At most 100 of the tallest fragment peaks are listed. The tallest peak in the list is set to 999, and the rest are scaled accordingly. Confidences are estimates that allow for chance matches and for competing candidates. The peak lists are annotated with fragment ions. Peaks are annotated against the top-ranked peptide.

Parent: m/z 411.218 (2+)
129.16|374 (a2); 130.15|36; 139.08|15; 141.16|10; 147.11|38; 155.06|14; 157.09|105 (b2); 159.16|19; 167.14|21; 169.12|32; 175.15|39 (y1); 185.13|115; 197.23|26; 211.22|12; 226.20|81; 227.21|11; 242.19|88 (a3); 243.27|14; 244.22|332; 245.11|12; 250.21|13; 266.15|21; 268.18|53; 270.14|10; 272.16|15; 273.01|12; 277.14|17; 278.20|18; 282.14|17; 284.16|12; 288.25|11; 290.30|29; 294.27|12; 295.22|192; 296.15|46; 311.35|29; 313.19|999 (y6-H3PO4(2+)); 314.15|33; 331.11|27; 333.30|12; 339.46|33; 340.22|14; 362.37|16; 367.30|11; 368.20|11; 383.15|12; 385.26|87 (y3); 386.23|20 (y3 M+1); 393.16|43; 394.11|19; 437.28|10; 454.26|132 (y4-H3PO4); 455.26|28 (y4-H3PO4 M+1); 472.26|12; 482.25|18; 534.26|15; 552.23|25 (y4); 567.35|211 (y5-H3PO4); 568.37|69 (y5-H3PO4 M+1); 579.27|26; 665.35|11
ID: VGIS[+79.9663]PLR
Assignment confidence: 60%
Next best: GVIS[+79.9663]IPR [30%]
The fragments do not clearly separate these candidates.

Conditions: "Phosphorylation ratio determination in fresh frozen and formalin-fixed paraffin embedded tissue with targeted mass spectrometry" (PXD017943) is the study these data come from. The sample was sourced from Homo sapiens. The sample: material: fresh frozen brain tissue; clinical group: normal brain. Spectra from Orbitrap Fusion Lumos. Low-resolution MS/MS; allow 0.5 m/z on fragment masses.